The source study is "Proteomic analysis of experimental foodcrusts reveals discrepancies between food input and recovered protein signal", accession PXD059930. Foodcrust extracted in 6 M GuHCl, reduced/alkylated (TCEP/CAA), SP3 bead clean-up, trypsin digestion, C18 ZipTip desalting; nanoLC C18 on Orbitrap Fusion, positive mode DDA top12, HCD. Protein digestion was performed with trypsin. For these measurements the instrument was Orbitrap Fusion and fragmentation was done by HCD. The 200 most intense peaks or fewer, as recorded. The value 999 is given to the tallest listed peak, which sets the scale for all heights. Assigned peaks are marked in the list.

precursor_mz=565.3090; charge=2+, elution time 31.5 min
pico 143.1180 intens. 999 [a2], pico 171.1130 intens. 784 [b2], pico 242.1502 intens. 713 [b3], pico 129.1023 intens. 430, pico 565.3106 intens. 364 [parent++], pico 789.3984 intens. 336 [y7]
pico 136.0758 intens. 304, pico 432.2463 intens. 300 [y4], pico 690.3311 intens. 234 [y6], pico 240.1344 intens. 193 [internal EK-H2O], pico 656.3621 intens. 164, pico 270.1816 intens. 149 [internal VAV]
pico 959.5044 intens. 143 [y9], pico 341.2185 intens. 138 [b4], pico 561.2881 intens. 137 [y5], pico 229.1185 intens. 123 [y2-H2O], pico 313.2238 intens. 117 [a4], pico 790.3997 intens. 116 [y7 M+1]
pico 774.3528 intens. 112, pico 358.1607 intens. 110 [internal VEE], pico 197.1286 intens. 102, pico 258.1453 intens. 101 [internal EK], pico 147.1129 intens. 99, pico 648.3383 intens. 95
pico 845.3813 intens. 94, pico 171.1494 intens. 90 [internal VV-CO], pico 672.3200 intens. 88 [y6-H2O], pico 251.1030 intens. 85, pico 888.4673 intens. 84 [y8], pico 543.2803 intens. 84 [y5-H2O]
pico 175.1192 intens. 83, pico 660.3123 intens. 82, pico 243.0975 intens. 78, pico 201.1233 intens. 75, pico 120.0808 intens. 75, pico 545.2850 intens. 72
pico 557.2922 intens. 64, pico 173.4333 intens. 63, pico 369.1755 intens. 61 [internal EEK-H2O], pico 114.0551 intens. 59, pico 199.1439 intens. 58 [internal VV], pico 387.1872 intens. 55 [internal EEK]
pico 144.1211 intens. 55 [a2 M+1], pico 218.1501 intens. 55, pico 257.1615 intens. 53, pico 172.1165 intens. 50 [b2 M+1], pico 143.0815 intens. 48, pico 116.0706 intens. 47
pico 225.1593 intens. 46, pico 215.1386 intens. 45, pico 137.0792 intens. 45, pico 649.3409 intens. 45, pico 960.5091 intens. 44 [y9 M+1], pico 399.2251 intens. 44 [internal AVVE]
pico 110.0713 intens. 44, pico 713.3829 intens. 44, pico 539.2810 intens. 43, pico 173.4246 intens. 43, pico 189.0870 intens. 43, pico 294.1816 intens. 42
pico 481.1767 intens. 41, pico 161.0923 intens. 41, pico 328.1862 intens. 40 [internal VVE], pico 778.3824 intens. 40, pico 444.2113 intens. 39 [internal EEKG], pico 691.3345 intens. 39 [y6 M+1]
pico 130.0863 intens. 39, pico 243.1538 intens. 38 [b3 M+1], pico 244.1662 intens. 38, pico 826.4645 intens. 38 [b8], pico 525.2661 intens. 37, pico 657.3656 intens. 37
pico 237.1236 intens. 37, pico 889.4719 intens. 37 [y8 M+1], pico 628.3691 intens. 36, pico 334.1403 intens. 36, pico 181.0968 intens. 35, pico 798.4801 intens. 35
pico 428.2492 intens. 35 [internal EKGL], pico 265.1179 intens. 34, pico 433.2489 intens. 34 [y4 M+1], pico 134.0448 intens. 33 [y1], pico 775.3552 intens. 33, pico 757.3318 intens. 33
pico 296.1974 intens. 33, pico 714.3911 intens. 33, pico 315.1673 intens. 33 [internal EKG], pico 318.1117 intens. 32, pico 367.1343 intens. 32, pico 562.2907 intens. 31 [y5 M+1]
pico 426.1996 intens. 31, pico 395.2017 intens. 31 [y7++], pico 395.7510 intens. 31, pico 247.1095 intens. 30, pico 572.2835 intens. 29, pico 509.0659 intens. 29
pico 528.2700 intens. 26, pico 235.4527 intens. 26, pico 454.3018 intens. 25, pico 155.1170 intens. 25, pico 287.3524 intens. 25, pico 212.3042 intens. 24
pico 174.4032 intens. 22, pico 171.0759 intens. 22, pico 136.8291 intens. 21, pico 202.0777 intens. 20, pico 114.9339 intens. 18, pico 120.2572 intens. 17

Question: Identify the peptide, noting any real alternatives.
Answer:
#1 AVAVVEEKGLD, 0.99

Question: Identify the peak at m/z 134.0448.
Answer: The ion observed at m/z 134.0448 is y1. It represents the last residue (D), charge 1+.

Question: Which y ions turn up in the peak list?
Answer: y1, y4, y5, y6, y7, y8 and y9.